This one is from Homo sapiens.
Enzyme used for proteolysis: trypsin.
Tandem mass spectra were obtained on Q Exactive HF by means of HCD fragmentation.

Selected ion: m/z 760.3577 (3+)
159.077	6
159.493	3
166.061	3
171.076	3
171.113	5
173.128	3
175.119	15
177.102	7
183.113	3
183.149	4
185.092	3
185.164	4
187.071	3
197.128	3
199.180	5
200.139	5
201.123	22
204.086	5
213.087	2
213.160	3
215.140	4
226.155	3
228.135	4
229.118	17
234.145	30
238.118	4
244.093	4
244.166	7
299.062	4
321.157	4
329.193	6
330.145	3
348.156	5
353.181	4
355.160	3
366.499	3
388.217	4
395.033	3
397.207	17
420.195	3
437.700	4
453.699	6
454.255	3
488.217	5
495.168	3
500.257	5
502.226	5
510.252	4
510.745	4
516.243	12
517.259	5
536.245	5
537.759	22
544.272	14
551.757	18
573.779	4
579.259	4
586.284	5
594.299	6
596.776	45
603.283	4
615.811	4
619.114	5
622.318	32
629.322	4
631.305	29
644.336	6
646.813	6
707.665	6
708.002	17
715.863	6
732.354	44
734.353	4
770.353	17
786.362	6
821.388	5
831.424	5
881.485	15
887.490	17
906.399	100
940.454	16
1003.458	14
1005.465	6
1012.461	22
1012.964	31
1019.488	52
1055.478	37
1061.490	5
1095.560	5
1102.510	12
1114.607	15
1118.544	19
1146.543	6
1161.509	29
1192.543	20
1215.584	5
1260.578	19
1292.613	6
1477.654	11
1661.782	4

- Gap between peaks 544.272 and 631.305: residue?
  Observed 87.033, residue mass 87.032, matched to serine (S).

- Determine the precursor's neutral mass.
  Subtract 1.00728 from the m/z and multiply the result by 3: 2278.051 Da.

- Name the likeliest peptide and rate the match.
  TGPPSYAKDDEVIC[Propionamide]TSFYSK
Match probability: 99%

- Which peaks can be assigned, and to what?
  {"906.399": "y7", "1019.488": "y8", "732.354": "y6", "1012.964": "y17^2 13C", "234.145": "y2", "1161.509": "b11", "631.305": "y5", "1012.461": "y17^2", "1118.544": "y9", "1260.578": "b12", "397.207": "y3", "1003.458": "y17-H2O^2", "544.272": "y4", "516.243": "internal-PPSYA", "1477.654": "y12", "707.665": "y18^3", "453.699": "y7^2", "644.336": "internal-PPSYAK", "159.077": "b2", "348.156": "internal-PSY", "603.283": "b6", "510.252": "y8^2", "228.135": "a3", "238.118": "b3-H2O", "353.181": "b4", "330.145": "internal-PSY-H2O"}